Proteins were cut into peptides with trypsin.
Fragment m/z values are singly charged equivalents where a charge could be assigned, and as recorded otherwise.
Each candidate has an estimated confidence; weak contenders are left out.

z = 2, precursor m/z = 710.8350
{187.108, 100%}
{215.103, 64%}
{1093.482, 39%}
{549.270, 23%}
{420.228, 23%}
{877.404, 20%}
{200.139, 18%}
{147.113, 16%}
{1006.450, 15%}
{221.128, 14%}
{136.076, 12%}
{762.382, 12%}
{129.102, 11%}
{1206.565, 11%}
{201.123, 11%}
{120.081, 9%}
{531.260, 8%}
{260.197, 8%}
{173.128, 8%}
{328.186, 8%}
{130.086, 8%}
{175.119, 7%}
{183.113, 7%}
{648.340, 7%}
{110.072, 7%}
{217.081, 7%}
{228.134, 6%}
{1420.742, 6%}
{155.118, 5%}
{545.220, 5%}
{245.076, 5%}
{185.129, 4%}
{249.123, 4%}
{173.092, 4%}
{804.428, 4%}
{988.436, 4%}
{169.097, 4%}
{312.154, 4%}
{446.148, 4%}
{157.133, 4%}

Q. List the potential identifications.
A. DVLSEDNVEC(cam)LK (very high)

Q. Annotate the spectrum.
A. a2 at 187.108, b2 at 215.103, y9 at 1093.482, y4 at 549.270, y3 at 420.228, y7 at 877.404, y1 at 147.113, y8 at 1006.450, y6 at 762.382, y1-H2O at 129.102, y10 at 1206.565, int LS at 201.123, y4-H2O at 531.260, y2 at 260.197, int LS-CO at 173.128, b3 at 328.186, y1-NH3 at 130.086, int LS-H2O at 183.113, y5 at 648.340, int SE at 217.081, int ED at 245.076, y8-H2O at 988.436, int SEDN at 446.148

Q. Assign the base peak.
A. The peak at m/z 187.108 is assigned to a2, which represents the first 2 residues (DV), charge 1+, minus CO.